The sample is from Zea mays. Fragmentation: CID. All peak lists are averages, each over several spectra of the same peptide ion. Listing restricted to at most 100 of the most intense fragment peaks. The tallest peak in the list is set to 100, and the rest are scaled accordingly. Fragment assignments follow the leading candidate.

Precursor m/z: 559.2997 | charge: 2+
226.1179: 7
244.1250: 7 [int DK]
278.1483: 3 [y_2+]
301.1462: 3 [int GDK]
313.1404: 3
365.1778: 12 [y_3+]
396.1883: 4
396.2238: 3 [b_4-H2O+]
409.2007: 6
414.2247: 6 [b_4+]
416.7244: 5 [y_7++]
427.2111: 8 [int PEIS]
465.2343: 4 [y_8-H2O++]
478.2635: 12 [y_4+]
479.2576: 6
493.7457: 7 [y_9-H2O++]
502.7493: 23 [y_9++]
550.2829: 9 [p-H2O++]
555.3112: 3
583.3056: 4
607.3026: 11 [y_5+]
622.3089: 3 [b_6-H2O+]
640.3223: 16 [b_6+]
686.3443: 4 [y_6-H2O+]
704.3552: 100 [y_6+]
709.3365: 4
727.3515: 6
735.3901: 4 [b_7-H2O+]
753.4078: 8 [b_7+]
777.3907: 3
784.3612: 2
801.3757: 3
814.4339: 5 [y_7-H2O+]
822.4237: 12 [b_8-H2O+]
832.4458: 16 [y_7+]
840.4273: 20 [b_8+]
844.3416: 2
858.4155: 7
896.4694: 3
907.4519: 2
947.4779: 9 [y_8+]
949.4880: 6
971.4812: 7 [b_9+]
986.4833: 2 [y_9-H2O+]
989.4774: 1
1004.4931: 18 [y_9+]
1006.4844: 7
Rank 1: LGDKPEISMK [99%]
Modified residues: none; Molecular formula: C48H84N12O16S; Order taken from the database: none